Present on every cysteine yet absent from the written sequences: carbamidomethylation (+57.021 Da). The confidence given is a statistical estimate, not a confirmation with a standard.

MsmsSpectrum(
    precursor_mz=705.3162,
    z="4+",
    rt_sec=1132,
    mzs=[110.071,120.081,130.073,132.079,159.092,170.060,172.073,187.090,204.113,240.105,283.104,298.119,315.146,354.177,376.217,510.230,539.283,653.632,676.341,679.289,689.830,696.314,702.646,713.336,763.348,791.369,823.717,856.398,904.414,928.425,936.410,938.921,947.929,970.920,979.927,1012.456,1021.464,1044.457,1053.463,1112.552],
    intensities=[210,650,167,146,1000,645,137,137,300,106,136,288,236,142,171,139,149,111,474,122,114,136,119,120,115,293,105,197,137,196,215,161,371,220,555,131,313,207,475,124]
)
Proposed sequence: WQQGNVFSCSVM(+15.99)HEALHN(+0.98)HYTQK
How sure: 98%
Elemental formula: C122H176N36O38S2 | Monoisotopic mass: 2817.2388 Da | Error: -1.1 ppm | Explained intensity: 74% | Cleavages seen: 13 of 22 | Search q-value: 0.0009 | Neutral mass: 2817.236 Da | Order not fixed by the main ion series: W1-Q2, Q3-V6, S10-V11, H13-E14, A15-L16, T21-K23
Labelled peaks:
y3	376.22
y4	539.28
y5	676.34
y6	791.37
y7	928.43
y9	1112.55
y11^2+	689.83
y12^2+	763.35
y14^2+	856.40
y15^2+	936.41
y16^2+	979.93
y17^2+	1053.46
y17^3+	702.65
b2	315.15
b6	713.34
y15-CH4SO^2+	904.41
y16-CH4SO^2+	947.93
y16-H2O^2+	970.92
y17-CH4SO^2+	1021.46
y17-H2O^2+	1044.46
b2-NH3	298.12
b6-NH3	696.31
int GN	172.07
imm H	110.07
imm F	120.08
imm W	159.09

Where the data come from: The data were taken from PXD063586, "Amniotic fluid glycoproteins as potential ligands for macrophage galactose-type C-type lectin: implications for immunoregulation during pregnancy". The sample under study is from Homo sapiens. The sample: material: amniotic fluid. The protease used was trypsin. The data come from Orbitrap Exploris 480.